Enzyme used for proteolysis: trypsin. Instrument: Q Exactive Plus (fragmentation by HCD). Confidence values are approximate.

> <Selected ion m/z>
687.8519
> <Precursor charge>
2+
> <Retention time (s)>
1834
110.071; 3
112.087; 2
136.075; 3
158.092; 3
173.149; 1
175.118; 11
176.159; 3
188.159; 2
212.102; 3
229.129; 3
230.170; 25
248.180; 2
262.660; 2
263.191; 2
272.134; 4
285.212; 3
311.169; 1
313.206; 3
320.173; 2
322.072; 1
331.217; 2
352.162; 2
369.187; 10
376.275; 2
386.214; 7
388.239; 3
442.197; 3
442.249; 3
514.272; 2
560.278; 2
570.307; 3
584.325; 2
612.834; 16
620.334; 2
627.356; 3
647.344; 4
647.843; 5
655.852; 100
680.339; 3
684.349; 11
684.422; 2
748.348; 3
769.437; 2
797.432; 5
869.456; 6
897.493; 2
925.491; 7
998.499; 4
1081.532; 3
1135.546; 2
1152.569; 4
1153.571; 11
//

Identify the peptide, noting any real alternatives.
[+229.1629]-M[+15.9949]EGANIQPNR (99%)

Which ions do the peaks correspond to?
112.09 immonium R-NH3, 158.09 y1-NH3+, 175.12 y1+, 230.17 cleaved tag, 272.13 y2-NH3+, 369.19 y3-NH3+, 386.21 y3+, 442.25 b2-CH4SO+, 514.27 y4+, 570.31 b4-CH4SO+, 627.36 y5+, 655.85 prec-CH4SO++, 684.35 b5-CH4SO+, 748.35 b5+, 797.43 b6-CH4SO+, 869.46 y8+, 925.49 b7-CH4SO+, 998.50 y9+

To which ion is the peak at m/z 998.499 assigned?
m/z 998.499 is y9+: the last 9 residues (EGANIQPNR), charge 1+.

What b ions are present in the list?
b5.

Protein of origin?
Leucine-rich PPR motif-containing protein, mitochondrial (Lrpprc, Q6PB66), residues 187 to 196.

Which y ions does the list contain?
y1, y3, y4, y5, y8 and y9.